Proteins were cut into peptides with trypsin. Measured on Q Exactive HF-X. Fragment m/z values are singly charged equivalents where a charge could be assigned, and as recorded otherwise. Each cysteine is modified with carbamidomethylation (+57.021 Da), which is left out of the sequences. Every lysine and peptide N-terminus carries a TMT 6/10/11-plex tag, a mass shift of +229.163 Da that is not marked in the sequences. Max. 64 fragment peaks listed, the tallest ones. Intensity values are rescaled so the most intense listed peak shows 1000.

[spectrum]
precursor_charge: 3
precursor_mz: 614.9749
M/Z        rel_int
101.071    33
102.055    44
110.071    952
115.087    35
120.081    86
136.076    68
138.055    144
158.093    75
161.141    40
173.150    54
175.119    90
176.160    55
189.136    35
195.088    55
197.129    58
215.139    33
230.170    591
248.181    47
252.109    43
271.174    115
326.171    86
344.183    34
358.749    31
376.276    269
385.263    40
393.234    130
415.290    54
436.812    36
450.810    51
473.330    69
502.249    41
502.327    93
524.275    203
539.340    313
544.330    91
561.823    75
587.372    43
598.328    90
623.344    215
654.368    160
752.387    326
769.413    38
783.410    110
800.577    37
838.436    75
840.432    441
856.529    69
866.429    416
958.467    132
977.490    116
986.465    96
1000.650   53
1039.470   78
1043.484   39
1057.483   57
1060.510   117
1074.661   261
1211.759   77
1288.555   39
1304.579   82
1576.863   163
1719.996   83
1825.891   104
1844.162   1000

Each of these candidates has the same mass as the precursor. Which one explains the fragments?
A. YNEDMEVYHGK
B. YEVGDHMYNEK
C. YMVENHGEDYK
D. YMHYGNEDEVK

Answer: C

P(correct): 0.99
Interpreted peaks:
376.276 → y1
539.340 → y2
654.368 → y3
783.410 → y4
840.432 → y5
977.490 → y6
393.234 → b1
524.275 → b2
623.344 → b3
752.387 → b4
866.429 → b5
502.249 → b6^2+
1060.510 → b7
1304.579 → b9
986.465 → b6-NH3
1043.484 → b7-NH3
838.436 → a5
195.088 → int(HG)
252.109 → int(NH)
102.055 → imm E
110.071 → imm H
136.076 → imm Y
230.170 → tag ion